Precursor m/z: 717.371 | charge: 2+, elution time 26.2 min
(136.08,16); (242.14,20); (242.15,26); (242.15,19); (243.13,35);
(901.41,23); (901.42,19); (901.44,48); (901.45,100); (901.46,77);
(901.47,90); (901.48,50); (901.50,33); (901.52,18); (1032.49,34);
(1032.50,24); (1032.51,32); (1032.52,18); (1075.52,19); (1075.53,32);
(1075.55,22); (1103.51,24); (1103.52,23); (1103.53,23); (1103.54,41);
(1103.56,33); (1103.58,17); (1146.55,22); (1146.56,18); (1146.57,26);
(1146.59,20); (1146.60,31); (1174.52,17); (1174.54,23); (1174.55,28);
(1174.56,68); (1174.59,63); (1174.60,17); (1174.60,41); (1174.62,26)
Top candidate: LRSWTAADMAAQI, probability 90%
Formula: C62H100N18O19S; Monoisotopic mass: 1432.7133 Da; Cleavages seen: 4 of 12; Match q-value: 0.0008; Residues the ladder does not order: L1-D8, Q12-I13
Peak labels:
b8: 901.45
b9: 1032.50
b10: 1103.53
b11: 1174.56
y2-H2O: 242.15
y2-NH3: 243.13
y11-H2O: 1146.55
a10: 1075.53
a11: 1146.57

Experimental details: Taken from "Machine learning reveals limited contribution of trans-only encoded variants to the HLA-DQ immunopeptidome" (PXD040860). The sample material stems from Homo sapiens. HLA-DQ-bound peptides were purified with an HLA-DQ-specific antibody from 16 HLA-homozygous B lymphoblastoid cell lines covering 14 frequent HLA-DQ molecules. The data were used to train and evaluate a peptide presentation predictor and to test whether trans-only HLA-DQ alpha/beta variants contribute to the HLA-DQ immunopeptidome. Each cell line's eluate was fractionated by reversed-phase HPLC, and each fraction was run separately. Sample details: run type: fraction series; strain: IHW09060; material: HLA-homozygous B lymphoblastoid cells; medium: RPMI with 15% fetal bovine serum and sodium pyruvate; extract: HLA-DQ-bound peptides (SPVL3 antibody affinity eluate); fraction: RP-HPLC fraction 23. Was there a digestion step? No, the peptides were measured without protease treatment. Analysis was carried out on TripleTOF 5600.